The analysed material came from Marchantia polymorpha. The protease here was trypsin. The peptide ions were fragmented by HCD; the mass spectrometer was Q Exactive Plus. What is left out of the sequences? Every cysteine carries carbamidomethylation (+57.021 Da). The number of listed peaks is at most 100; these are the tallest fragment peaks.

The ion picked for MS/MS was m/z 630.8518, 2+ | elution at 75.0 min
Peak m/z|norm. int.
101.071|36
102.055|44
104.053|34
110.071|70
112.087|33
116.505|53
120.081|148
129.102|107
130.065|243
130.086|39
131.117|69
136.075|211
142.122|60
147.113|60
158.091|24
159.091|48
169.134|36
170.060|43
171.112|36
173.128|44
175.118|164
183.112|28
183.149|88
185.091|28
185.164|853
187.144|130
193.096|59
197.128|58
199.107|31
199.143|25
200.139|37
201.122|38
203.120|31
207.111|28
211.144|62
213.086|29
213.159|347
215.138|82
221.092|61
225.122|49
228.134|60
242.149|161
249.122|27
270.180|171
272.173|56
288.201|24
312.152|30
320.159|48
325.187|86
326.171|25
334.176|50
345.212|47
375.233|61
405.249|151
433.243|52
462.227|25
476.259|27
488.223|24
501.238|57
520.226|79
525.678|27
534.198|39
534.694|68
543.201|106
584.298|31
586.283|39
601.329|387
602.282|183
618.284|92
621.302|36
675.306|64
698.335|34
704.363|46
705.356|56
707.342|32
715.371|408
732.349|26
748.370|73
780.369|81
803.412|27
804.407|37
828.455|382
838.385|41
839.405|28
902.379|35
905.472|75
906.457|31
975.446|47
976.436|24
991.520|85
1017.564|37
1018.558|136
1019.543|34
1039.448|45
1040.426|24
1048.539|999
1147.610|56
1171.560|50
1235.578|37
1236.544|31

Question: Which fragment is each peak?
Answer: 102.06 immonium E; 112.09 immonium R-NH3; 136.08 immonium Y; 158.09 y_1-NH3; 173.13 SL-CO internal; 175.12 y_1; 183.11 SL-H2O internal; 185.16 a_2; 193.10 GY-CO internal; 200.14 IN-CO internal; 201.12 SL internal; 213.16 b_2; 221.09 GY internal; 228.13 IN internal; 270.18 b_3; 288.20 y_2; 320.16 VGY internal; 325.19 INP internal; 334.18 GYI internal; 375.23 y_3; 405.25 a_4; 433.24 b_4; 584.30 y_5-NH3; 601.33 y_5; 715.37 y_6; 828.46 y_7; 991.52 y_8; 1048.54 y_9; 1147.61 y_10

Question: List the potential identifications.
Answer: LVGYINPESLR
Confidence in the match: 0.99

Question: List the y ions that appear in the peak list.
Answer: y1, y2, y3, y5, y6, y7, y8, y9 and y10.

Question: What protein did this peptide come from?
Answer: Protein kinase domain-containing protein (AXG93_406s1640, A0A176VEG7), residues 787 to 797; number of other genes with the same peptide: 1.